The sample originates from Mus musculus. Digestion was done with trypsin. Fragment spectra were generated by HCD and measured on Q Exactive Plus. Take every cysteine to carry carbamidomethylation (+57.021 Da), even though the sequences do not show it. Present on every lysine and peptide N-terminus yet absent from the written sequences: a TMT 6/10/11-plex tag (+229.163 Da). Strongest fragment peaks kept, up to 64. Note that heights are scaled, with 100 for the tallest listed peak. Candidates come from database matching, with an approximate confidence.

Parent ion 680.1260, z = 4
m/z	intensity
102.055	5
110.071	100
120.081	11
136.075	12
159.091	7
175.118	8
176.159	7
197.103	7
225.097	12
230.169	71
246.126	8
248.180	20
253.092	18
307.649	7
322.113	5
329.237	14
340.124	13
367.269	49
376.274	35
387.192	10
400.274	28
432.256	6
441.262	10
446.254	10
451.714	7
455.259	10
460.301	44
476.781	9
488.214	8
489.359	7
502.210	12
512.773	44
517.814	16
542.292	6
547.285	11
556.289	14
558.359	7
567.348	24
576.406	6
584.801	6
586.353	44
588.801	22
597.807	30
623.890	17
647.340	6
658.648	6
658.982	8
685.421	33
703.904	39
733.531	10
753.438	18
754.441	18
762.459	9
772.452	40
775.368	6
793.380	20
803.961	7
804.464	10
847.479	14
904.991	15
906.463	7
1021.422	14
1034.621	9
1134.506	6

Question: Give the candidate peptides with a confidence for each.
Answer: {"VAWVSHDSTVCLVDADKK": "firm, 99%"}

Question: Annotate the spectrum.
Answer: imm. H 110.071, imm. W 159.091, SH-CO internal 197.103, SH internal 225.097, tag ion 230.169, HD internal 253.092, SHD-H2O internal 322.113, b1 329.237, SHD internal 340.124, y2(2+) 367.269, y1 376.274, b2 400.274, b6-H2O(2+) 446.254, b6(2+) 455.259, y4(2+) 460.301, CLVD internal 488.214, b7(2+) 512.773, y5(2+) 517.814, b8-H2O(2+) 547.285, b8(2+) 556.289, a3 558.359, y6(2+) 567.348, b3 586.353, b9-H2O(2+) 597.807, y7(2+) 623.890, b10-H2O(2+) 647.340, b4 685.421, y8(2+) 703.904, y2 733.531, y9(2+) 753.438, b5-H2O 754.441, b5 772.452, y10(2+) 803.961, y10(2+) 13C 804.464, y11(2+) 847.479, y12(2+) 904.991, y5 1034.621

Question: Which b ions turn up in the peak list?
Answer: b1, b2, b3, b4, b5, b6, b7 and b8.

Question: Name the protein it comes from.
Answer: Actin-related protein 2/3 complex subunit 1B (Arpc1b, Q9WV32), residues 217 to 234 (other genes whose proteins hold it: 1).